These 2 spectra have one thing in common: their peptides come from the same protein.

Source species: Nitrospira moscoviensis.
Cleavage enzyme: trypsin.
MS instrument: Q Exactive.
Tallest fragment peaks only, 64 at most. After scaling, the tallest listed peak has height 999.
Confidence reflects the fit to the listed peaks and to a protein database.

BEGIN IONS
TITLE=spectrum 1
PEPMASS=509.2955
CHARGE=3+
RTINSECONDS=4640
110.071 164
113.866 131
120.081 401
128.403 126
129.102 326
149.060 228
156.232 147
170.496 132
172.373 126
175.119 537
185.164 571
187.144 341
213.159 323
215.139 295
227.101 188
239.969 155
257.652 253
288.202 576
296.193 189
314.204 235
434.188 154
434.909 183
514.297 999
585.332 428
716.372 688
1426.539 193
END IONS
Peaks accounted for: 175.12 y1 +R; 288.20 y2 +L; 514.30 y4 +PE; 257.65 y4++; 585.33 y5 +A; 716.37 y6 +M; 213.16 b2 +VI; 314.20 b3 +T; 296.19 b3-H2O; 185.16 a2; 187.14 internal IT-CO; 215.14 internal IT; 227.10 internal PE
Match: VITLVQGVMAPELR, near certain

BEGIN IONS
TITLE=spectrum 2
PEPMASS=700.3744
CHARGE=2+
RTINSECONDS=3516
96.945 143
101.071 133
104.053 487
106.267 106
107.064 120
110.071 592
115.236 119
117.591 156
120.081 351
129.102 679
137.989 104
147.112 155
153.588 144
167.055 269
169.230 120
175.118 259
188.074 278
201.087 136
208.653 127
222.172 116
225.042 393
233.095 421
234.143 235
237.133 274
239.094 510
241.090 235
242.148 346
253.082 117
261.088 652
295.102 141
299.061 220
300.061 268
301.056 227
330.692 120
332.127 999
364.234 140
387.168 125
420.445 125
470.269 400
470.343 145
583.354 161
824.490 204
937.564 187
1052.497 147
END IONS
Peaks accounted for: 147.11 y1 +K; 234.14 y2 +S; 470.27 y4 +HV; 583.35 y5 +I; 824.49 y7 +QL; 937.56 y8 +I; 261.09 b2 +ME; 332.13 b3 +A; 129.10 y1-H2O; 233.10 a2; 364.23 internal LIH; 101.07 immonium Q; 104.05 immonium M; 110.07 immonium H
Match: MEAMIQLIHVSK, near certain

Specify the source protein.
Cell division ATP-binding protein FtsE (ftsE, A0A0K2GG77).

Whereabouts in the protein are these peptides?
MEAMIQLIHVSK (1-12), VITLVQGVMAPELR (209-222).

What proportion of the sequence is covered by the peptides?
26 of its 225 residues (12%).